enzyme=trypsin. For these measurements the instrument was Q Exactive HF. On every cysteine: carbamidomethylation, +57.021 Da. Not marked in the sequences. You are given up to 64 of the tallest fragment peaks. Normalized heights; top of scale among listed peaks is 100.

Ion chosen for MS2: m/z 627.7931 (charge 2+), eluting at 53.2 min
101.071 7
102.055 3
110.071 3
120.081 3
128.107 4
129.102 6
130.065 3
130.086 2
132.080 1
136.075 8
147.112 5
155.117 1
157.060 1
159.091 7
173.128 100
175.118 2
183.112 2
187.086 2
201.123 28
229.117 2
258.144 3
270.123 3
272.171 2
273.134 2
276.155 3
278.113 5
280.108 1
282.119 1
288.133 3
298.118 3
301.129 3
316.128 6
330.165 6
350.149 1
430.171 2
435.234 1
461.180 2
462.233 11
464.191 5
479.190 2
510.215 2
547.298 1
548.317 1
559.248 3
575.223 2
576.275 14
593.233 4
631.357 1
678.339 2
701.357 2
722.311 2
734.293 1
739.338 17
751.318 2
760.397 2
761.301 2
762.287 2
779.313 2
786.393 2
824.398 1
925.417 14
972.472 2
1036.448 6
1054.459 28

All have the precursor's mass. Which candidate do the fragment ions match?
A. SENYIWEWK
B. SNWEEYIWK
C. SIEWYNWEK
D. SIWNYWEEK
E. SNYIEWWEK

Choose C, SIEWYNWEK. Looking at matched b and y ions, we get 2 for A, 1 for B, 9 for C, 4 for D and 3 for E.

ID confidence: confident
Explained peaks: 102.055: Imm-E, 129.102: y1-H2O, 130.086: y1-NH3, 136.075: Imm-Y, 147.112: y1, 159.091: Imm-W, 173.128: a2, 183.112: b2-H2O, 201.123: b2, 258.144: y2-H2O, 273.134: int. NW-CO, 276.155: y2, 278.113: int. YN, 288.133: int. EW-CO, 298.118: int. EW-H2O, 301.129: int. NW, 316.128: int. EW, 330.165: b3, 350.149: int. WY, 430.171: int. NWE, 461.180: int. EWY-H2O, 462.233: y3, 464.191: int. WYN, 479.190: int. EWY, 559.248: y4-NH3, 576.275: y4, 593.233: int. EWYN, 722.311: y5-NH3, 739.338: y5, 925.417: y6, 1036.448: y7-H2O, 1054.459: y7